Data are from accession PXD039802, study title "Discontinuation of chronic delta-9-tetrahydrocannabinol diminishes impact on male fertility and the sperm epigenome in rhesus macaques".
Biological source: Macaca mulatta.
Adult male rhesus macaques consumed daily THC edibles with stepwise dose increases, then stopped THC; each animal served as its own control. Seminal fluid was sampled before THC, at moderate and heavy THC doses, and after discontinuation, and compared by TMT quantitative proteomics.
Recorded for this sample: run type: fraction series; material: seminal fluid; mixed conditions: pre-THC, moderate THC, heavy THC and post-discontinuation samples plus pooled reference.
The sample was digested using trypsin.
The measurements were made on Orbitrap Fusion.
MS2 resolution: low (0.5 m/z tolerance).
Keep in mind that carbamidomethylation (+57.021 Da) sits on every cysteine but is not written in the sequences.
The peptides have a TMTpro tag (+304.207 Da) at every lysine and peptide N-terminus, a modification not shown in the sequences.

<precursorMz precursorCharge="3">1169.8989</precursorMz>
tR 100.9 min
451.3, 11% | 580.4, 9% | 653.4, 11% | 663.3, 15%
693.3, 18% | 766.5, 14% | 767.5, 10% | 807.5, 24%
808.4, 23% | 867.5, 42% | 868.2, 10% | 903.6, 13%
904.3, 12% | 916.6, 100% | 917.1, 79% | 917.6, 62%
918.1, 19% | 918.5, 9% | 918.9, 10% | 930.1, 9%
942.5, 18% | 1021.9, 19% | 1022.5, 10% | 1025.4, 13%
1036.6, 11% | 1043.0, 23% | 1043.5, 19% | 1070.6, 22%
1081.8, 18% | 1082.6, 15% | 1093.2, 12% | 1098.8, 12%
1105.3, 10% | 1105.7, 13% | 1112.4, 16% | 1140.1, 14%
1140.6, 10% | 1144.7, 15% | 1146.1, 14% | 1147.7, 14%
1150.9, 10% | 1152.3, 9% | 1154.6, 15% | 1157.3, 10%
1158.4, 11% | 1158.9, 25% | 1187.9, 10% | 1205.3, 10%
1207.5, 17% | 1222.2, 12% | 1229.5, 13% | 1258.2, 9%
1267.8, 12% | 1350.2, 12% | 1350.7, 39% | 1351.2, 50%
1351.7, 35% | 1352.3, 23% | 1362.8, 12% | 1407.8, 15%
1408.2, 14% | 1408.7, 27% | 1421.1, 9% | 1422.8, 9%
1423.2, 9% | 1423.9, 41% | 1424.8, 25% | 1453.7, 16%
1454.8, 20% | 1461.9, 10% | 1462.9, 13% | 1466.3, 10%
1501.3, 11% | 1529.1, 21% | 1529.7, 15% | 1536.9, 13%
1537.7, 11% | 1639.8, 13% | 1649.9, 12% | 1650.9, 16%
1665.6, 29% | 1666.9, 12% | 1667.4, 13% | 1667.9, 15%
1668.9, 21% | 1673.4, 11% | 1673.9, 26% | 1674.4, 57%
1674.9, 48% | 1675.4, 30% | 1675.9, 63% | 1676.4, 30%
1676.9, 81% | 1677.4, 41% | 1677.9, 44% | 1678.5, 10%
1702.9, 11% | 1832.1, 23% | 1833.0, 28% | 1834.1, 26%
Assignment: unknown
Precursor neutral mass: 3506.675 Da